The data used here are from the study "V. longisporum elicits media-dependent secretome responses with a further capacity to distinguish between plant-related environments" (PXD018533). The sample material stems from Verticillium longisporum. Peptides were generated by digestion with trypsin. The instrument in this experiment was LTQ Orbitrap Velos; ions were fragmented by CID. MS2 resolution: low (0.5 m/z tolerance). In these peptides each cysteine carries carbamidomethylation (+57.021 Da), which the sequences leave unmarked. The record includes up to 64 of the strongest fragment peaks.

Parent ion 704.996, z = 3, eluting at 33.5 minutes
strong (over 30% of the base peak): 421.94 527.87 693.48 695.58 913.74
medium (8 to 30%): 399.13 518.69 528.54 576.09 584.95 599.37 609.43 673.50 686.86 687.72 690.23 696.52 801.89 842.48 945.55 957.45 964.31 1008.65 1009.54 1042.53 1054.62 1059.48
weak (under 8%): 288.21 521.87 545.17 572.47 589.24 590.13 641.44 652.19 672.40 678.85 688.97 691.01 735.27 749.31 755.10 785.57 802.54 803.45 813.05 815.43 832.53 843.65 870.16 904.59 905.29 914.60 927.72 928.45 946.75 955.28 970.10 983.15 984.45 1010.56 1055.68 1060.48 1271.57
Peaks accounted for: y3 = 399.13, y5 = 599.37, y6 = 785.57, y7 = 842.48, y7++ = 421.94, y8 = 957.45, y9 = 1054.62, y9++ = 527.87, y10++ = 584.95, y11++ = 641.44, y13++ = 755.10, y15++ = 870.16, y16++ = 913.74, y16+++ = 609.43, y17++ = 964.31, b2 = 288.21, b7 = 832.53, b8 = 945.55, b9 = 1059.48, b11 = 1271.57, b17++ = 970.10, y10-H2O++ = 576.09, b7-NH3 = 815.43, b8-NH3 = 928.45, b9-NH3 = 1042.53, y7 iso1 = 843.65, y9 iso1 = 1055.68, b9 iso1 = 1060.48
Likeliest peptide: WTSDDKVINPN[+0.9840]GWAESHR
ID confidence: 99%
Other candidates: none close
Modified residues: deamidation on N11
Calculated mass: 2111.9661 Da
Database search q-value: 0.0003
Neutral mass: 2111.966 Da